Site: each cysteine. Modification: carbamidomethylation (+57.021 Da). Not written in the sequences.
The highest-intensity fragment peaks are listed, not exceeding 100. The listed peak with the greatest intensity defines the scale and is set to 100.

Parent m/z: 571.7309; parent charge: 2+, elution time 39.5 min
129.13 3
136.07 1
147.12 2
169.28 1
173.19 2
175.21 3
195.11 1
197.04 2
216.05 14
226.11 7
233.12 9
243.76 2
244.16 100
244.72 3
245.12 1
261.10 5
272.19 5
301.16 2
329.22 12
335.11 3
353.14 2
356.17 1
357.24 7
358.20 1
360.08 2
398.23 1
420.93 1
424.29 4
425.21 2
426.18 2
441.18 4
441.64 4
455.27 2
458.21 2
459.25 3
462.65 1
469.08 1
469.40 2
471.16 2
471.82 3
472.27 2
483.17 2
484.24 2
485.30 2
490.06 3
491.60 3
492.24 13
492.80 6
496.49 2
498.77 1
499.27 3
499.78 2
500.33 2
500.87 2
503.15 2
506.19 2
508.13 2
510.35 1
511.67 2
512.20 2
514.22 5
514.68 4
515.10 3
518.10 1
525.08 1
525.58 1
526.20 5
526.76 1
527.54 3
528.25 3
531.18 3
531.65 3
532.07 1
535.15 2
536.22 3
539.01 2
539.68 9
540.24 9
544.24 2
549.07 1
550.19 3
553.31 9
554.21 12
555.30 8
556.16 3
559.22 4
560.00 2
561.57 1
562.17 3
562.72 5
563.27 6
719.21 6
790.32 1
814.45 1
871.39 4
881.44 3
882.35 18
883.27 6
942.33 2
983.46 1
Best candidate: M(ox)IYCSHCR (prob. 90%)
Mods: oxidation on M1
Error: +0.5 ppm
Explained intensity: 15%
Neutral mass: 1141.447 Da
Order taken from the database: M1-I2
Explained peaks:
882.35: y6
233.12: a2
719.21: y5
883.27: y6 iso1
562.72: p-H2O 2+
261.10: b2
424.29: b3
559.22: y4
441.64: y6 2+
175.21: y1
335.11: y2
472.27: y3

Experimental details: Source organism: Mus musculus. Digest: trypsin. Spectra from Orbitrap Fusion Lumos, fragmentation method HCD. The fragment scans are low resolution (about ±0.5 m/z).